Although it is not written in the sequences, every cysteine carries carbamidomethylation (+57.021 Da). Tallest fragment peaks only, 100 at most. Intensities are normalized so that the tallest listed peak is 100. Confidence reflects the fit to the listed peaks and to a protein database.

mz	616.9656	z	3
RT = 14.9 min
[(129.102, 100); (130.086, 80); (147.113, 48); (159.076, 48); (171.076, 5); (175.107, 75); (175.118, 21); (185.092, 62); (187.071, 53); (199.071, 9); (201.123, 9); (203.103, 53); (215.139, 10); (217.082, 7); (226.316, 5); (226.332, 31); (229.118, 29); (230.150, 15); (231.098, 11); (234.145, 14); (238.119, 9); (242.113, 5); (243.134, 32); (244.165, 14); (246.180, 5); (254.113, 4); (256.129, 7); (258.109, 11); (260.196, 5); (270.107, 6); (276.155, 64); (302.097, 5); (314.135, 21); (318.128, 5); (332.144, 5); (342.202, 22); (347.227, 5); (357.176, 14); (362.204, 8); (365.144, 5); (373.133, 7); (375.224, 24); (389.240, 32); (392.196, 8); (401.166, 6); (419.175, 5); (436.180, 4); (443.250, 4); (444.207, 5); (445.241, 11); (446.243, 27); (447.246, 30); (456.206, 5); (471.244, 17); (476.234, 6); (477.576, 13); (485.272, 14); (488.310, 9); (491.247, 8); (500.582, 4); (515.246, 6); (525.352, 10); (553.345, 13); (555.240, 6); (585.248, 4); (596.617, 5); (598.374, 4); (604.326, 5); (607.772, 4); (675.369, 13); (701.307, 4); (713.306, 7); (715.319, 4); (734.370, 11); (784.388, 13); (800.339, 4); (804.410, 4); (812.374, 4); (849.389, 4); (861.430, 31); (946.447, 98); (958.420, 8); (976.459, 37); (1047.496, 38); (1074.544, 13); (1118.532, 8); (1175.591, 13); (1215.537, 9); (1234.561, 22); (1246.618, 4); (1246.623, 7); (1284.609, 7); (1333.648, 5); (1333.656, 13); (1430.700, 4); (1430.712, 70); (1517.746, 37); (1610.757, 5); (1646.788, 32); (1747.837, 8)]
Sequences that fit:
#1 TTESPSATKPDDKEQSK (99%)
Formula: C75H125N21O33 | Theoretical neutral mass: 1847.8749 Da | Mass error: +0.1 ppm | Bond coverage: 15 of 16 | Precursor neutral mass: 1847.875 Da | Order taken from the database: D12-K13
Assignments: 129.10 -> y1-H2O, 130.09 -> y1-NH3, 147.11 -> y1, 175.11 -> a2, 185.09 -> b2-H2O, 203.10 -> b2, 234.15 -> y2, 238.12 -> int PSA-H2O, 256.13 -> int PSA, 314.14 -> b3-H2O, 318.13 -> int TES, 332.14 -> b3, 357.18 -> int PSAT, 362.20 -> y3, 401.17 -> b4-H2O, 419.18 -> b4, 456.21 -> int KPDD, 485.27 -> int PSATK, 491.25 -> y4, 585.25 -> b6-H2O, 713.31 -> int PDDKEQ, 734.37 -> y6, 849.39 -> y7, 946.45 -> y8, 1074.54 -> y9, 1175.59 -> y10, 1246.62 -> y11, 1333.66 -> y12, 1430.71 -> y13, 1517.75 -> y14, 1646.79 -> y15, 1747.84 -> y16
Another precursor seems to contribute: DAADGEAKAEEK (2+, m/z 617.28): 187.07 -> b2, 258.11 -> b3, 276.16 -> y2, 373.13 -> b4, 476.23 -> y4, 604.33 -> y5, 675.37 -> y6, 804.41 -> y7, 861.43 -> y8, 976.46 -> y9, 1047.50 -> y10, 1118.53 -> y11

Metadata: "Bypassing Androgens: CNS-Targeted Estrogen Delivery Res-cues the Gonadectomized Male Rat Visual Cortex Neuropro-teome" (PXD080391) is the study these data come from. Species of origin: Rattus norvegicus. Conditions of this sample: strain: Brown Norway; material: visual cortex. The enzyme used for digestion was trypsin. Which instrument? Orbitrap Exploris 480.